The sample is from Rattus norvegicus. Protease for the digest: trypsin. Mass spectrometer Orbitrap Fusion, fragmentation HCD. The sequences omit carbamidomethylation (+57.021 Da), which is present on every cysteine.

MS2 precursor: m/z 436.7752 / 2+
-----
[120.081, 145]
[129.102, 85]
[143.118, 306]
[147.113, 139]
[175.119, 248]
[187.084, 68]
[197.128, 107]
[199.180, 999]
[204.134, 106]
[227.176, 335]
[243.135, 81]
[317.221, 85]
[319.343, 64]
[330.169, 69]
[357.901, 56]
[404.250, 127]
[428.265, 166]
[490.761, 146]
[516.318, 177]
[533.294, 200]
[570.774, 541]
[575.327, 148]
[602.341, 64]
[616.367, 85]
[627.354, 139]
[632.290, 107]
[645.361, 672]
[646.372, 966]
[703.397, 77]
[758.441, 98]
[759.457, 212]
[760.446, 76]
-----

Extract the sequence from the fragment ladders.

The precursor ion (m/z 436.7752, charge 2+) has a neutral mass of 871.536 Da.

y fragments, read from the C-terminus, starting with one water and one proton (19.018):
y1 147.113: +128.095 = K
y2 204.134: +57.021 = G
y3 317.221: +113.087 = L/I
y4 404.250: +87.029 = S
y5 533.294: +129.044 = E
y6 646.372: +113.078 = L/I
y7 759.457: +113.085 = L/I
Beyond the last y ion, up to the whole peptide (MH+): 113.09 = L/I

The peptide that matches is LLIESLGK, with a calculated mass of 871.538 Da. The mass differences alone cannot distinguish L from I.

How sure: 99%
Marked peaks:
  147.113 y_1
  204.134 y_2
  317.221 y_3
  404.250 y_4
  533.294 y_5
  646.372 y_6
  759.457 y_7
  227.176 b_2
  129.102 y_1-H2O
  199.180 a_2
  428.265 parent-NH3^2
  243.135 internal-IE
  330.169 internal-IES